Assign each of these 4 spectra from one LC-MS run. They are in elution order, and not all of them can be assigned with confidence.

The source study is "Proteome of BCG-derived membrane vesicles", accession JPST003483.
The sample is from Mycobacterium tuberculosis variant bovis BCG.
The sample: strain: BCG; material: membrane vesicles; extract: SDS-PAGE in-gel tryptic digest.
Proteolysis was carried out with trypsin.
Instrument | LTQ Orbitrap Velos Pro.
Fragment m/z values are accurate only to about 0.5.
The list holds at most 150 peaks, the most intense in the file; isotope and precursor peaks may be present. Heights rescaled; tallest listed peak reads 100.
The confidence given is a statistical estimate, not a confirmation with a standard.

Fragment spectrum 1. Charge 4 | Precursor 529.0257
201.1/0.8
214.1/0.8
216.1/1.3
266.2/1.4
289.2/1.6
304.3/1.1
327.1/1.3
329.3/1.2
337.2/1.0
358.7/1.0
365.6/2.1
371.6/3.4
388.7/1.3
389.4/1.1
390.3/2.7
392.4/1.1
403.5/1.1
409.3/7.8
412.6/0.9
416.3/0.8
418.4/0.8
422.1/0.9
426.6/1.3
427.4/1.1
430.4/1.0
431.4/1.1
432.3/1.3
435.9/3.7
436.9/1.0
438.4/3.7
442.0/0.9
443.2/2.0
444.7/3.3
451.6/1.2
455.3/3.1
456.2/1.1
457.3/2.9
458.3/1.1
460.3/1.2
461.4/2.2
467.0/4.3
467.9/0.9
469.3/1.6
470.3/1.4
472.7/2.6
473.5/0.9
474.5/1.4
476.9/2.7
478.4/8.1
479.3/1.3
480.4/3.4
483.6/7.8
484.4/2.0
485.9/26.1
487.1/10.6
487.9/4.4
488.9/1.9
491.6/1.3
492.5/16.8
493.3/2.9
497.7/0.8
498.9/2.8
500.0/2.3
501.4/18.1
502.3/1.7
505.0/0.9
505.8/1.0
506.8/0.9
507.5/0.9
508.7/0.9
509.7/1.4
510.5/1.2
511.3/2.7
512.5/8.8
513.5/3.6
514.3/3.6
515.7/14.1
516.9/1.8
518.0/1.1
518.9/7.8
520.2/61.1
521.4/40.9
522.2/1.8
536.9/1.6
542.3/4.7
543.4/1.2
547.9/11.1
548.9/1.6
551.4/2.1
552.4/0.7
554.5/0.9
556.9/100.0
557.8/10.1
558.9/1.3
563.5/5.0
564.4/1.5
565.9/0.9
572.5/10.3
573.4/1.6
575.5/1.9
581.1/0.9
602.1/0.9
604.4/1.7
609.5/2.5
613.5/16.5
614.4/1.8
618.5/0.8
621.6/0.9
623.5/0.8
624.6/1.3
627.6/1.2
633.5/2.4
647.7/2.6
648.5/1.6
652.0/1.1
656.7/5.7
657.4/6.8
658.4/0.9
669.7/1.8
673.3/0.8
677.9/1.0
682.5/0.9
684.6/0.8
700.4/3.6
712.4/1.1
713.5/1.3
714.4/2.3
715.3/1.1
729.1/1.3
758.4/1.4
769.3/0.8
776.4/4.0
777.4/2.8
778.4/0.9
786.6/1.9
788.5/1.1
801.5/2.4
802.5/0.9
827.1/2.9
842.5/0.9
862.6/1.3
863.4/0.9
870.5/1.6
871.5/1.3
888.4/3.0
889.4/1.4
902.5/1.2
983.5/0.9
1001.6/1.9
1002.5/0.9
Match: SKLNVN[+0.9840]GSSLAAGHPFAATGGR
Est. probability: 95%
Mods: deamidation on N6; Calculated monoisotopic mass: 2112.0712 Da; Intensity explained: 40%; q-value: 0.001; Observed mass: 2112.074 Da; Residues whose order the peaks leave open: S1-V5, G13-H14, P15-A18, T19-R22
Ion assignments: y4 at 390.3, y10^2 at 485.9, b10-H2O^2 at 492.5, b10^2 at 501.4, y11-H2O^2 at 512.5, b5 at 542.3, b5 iso1 at 543.4, y12-H2O^2 at 547.9, y12^2 at 556.9, b12^2 at 572.5, y13^2 at 613.5, b6 at 657.4, b6 iso1 at 658.4, y15^2 at 700.4, b7 at 714.4, b7 iso1 at 715.3, y8 at 776.4, b8 at 801.5, b8 iso1 at 802.5, b9 at 888.4, b9 iso1 at 889.4

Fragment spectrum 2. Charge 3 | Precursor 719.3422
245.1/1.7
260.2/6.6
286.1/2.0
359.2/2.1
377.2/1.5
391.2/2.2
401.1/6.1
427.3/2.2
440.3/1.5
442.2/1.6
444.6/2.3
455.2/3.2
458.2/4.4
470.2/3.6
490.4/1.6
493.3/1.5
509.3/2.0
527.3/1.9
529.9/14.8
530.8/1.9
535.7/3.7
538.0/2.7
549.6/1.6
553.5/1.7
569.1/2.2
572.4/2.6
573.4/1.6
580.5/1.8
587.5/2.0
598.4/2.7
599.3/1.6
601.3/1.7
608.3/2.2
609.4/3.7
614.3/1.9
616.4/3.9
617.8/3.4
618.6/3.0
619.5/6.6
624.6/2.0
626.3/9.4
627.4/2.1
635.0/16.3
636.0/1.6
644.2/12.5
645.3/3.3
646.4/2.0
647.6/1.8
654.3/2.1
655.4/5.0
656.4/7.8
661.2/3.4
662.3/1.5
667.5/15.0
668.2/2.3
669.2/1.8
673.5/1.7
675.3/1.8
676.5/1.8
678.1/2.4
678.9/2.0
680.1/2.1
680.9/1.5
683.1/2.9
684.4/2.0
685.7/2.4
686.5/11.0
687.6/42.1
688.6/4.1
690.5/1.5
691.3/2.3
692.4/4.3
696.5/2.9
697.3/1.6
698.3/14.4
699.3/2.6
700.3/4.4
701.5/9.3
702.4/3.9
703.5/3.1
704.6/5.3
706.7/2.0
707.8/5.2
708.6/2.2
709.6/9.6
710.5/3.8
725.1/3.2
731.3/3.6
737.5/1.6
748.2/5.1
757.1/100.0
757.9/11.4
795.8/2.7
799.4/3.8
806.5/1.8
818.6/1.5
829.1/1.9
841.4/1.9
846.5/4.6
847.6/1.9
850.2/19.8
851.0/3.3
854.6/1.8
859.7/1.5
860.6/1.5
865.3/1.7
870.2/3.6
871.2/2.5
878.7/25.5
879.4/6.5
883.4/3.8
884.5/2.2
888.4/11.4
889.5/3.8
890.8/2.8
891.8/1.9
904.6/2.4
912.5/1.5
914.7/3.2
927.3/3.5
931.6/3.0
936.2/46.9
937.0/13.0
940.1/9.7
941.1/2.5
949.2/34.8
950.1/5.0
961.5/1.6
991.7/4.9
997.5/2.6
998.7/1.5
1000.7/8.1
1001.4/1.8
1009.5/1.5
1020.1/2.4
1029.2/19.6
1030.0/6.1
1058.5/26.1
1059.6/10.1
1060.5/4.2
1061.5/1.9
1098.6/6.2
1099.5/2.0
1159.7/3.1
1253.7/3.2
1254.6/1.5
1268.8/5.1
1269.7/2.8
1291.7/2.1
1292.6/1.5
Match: VGEN[+0.9840]GWPM[+15.9949]PLPDDLKDDLK
Est. probability: 99%
Mods: deamidation on N4 and oxidation on M8; Calculated monoisotopic mass: 2155.0143 Da; Intensity explained: 51%; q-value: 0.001; Species: Mycobacterium tuberculosis; Observed mass: 2155.005 Da; Residues whose order the peaks leave open: P7-M8, P9-L10, P11-D12, L14-D17, L18-K19
Ion assignments: y2 at 260.2, b3 at 286.1, b4 at 401.1, b5 at 458.2, y9^2 at 529.9, y11^2 at 635.0, b6 at 644.2, b6 iso1 at 645.3, y17^3 at 667.5, y18^3 at 686.5, y6 at 731.3, y13^2 at 757.1, y7 at 846.5, y7 iso1 at 847.6, y14^2 at 850.2, y15^2 at 878.7, b8 at 888.4, b8 iso1 at 889.5, y16^2 at 936.2, b17-H2O^2 at 940.1, b17^2 at 949.2, y17^2 at 1000.7, y18^2 at 1029.2, y9 at 1058.5, y9 iso1 at 1059.6, b10 at 1098.6, b10 iso1 at 1099.5, y11 at 1268.8, y11 iso1 at 1269.7

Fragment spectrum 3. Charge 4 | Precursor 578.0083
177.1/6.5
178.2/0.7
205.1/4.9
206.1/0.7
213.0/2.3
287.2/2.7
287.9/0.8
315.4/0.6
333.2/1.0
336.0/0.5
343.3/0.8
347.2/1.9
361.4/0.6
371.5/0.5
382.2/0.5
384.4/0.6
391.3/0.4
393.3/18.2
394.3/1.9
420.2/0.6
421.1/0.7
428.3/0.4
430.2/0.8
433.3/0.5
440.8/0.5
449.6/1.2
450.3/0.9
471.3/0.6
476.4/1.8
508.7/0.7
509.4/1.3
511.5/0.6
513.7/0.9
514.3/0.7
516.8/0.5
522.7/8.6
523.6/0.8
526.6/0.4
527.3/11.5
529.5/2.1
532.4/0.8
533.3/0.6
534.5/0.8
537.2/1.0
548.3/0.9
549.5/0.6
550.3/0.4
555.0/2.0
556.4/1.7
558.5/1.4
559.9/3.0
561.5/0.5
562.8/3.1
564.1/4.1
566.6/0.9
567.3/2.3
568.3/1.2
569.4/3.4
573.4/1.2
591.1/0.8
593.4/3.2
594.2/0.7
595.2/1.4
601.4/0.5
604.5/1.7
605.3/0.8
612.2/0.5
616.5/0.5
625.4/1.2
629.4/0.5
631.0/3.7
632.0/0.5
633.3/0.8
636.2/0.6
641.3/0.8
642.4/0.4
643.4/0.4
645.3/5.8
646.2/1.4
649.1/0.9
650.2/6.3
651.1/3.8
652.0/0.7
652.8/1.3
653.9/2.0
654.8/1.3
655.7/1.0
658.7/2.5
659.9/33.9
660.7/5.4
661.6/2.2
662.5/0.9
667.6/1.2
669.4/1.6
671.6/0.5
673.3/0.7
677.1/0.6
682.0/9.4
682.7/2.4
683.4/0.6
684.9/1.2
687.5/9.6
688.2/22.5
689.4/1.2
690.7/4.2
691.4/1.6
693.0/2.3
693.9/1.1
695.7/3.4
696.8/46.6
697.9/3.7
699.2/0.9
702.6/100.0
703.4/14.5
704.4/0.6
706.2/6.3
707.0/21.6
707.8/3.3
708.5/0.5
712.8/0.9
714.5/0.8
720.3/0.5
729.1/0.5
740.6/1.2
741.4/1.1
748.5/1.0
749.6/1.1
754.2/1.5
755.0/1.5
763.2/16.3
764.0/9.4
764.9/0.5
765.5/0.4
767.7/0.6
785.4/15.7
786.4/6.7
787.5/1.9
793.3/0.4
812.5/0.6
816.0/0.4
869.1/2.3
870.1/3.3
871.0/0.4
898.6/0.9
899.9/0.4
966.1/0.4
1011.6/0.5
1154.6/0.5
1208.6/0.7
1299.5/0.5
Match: GFQSIHESDMLLLPDPETAR with an iron(III) ion in place of three protons (+52.911 Da); the site is not settled
Est. probability: 90%
Species: Mycobacterium tuberculosis; Observed mass: 2308.004 Da
Ion assignments: a2 at 177.1, b2 at 205.1, y5^2 at 287.2, y7^2 at 393.3, y10^2 at 562.8, b10^2 at 593.4, y17^3 at 659.9, y6 at 688.2, y18^3 at 702.6, b12^2 at 706.2, b13^2 at 763.2, y7 at 785.4, y7 iso1 at 786.4, b15^2 at 869.1

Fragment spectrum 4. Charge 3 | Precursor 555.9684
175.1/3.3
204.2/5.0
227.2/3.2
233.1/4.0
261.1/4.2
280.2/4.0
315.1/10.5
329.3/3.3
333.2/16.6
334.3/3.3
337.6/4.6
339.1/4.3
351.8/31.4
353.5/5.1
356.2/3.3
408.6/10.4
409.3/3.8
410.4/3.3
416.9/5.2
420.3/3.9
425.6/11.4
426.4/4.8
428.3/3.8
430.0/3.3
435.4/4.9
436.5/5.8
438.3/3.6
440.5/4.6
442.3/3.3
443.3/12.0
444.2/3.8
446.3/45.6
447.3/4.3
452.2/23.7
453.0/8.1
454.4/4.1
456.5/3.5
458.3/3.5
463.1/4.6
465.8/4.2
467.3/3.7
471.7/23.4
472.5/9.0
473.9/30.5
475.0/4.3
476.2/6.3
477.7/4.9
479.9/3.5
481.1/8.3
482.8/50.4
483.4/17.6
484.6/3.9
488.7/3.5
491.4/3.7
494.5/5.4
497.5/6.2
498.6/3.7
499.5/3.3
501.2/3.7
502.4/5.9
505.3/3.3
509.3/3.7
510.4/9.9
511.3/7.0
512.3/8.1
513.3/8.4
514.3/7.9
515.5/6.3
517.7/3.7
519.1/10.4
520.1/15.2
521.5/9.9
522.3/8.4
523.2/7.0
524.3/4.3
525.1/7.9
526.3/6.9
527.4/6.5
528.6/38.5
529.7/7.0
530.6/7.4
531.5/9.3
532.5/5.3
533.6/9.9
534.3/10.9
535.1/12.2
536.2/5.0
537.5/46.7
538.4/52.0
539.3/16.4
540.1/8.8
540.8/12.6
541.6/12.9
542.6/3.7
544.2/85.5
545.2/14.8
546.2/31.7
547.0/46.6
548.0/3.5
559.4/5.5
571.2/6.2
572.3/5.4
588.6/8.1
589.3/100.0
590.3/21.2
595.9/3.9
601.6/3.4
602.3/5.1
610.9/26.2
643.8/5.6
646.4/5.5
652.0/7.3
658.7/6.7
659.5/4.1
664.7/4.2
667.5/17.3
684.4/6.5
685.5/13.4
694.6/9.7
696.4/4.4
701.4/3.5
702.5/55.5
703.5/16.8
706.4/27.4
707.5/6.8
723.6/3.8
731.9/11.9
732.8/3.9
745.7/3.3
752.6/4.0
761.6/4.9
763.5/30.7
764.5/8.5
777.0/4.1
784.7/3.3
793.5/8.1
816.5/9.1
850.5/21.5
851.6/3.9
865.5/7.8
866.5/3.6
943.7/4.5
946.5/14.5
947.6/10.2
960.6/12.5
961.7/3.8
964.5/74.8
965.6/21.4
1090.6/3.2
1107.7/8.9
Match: M[+15.9949]LTNLINSGFILEK[+57.0215]
Est. probability: 40%
Other candidates: M[+15.9949]LTNLINSGFILE[+57.0215]K (confidence 35%)
The fragments leave the site open.
Observed mass: 1664.883 Da
Ion assignments for the leading candidate: y1 at 204.2, a2 at 233.1, b2 at 261.1, y2 at 333.2, b6^2 at 351.8, y7^2 at 425.6, b8-H2O^2 at 443.3, y3 at 446.3, y3 iso1 at 447.3, b8^2 at 452.2, b9-H2O^2 at 471.7, y8-H2O^2 at 473.9, b4 at 476.2, b9^2 at 481.1, y8^2 at 482.8, y4 at 559.4, b5 at 589.3, b5 iso1 at 590.3, b11^2 at 610.9, b12^2 at 667.5, b6-H2O at 684.4, y12-H2O^2 at 694.6, b6 at 702.5, y5 at 706.4, y5 iso1 at 707.5, b13^2 at 731.9, y6 at 763.5, y6 iso1 at 764.5, b7 at 816.5, y7 at 850.5, y7 iso1 at 851.6, y8-H2O at 946.5, y8-H2O iso1 at 947.6, b9 at 960.6, b9 iso1 at 961.7, y8 at 964.5, y8 iso1 at 965.6, b10 at 1107.7